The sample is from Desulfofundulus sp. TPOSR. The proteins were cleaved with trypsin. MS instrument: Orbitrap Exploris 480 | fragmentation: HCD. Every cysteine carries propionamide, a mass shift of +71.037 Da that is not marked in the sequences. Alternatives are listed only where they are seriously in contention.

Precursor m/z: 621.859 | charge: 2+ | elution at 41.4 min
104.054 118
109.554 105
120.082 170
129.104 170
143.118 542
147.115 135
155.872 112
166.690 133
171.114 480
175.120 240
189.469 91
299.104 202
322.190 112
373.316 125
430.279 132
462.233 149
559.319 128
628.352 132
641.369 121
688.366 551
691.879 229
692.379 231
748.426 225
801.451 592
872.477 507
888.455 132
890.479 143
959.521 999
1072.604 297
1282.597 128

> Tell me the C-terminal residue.
R = arginine.

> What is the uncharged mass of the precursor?
Taking the proton mass 1.00728 off the m/z and then multiplying by 2 gives 1241.703 Da.

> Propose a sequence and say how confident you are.
AVLSAIEEALAR
Probability: 0.99

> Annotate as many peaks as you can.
[(959.521, "y9"), (801.451, "y7"), (688.366, "y6"), (143.118, "a2"), (171.114, "b2"), (1072.604, "y10"), (175.120, "y1"), (430.279, "y4"), (559.319, "y5")]